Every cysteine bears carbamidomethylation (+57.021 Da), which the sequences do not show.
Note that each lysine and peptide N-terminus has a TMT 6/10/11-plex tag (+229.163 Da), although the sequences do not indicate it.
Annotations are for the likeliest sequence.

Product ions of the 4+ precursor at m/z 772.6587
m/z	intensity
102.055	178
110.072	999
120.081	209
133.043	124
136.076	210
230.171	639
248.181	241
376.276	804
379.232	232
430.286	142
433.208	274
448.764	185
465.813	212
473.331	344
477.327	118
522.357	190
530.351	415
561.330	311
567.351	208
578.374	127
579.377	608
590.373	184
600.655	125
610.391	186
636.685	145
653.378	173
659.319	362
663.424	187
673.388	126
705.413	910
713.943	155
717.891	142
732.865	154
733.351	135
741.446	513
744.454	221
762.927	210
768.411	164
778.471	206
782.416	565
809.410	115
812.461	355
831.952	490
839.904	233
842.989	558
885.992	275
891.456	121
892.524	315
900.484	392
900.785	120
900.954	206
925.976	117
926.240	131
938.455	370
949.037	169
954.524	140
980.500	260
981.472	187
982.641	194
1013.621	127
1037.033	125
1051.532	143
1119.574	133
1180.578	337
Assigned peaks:
376.276  y1
473.331  y2
610.391  y3
705.413  y8^2+
762.927  y9^2+
812.461  y10^2+
885.992  y11^2+
954.524  y12^2+
636.685  y12^3+
809.410  b5
938.455  b6
1051.532  b7
1180.578  b8
659.319  b9^2+
732.865  b10^2+
839.904  b12^2+
768.411  prec-NH3^4+
102.055  immonium E
110.072  immonium H
120.081  immonium F
230.171  intact tag
Sequence: EFTMAEIEHFVDPTEKDHPK (99%)
Chemical formula: C131[13C]12H218N29[15N]3O41S | Calculated mass: 3086.5992 Da | Mass error: +2.1 ppm | Matched intensity: 42% | Protein match: Glycine--tRNA ligase (Gars1, Q5I0G4) | Taxon: Rattus norvegicus | Residues the ladder does not order: E1-A5, P13-D17

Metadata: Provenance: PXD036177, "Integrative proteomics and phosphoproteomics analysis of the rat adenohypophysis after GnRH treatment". In terms of species, the sample is from Rattus norvegicus. Recorded for this sample: material: adenohypophysis; multiplexed conditions: negative control and GnRH (gonadorelin) treated. Enzymatic digestion was performed using trypsin. MS2 spectra: HCD, acquired on Q Exactive HF.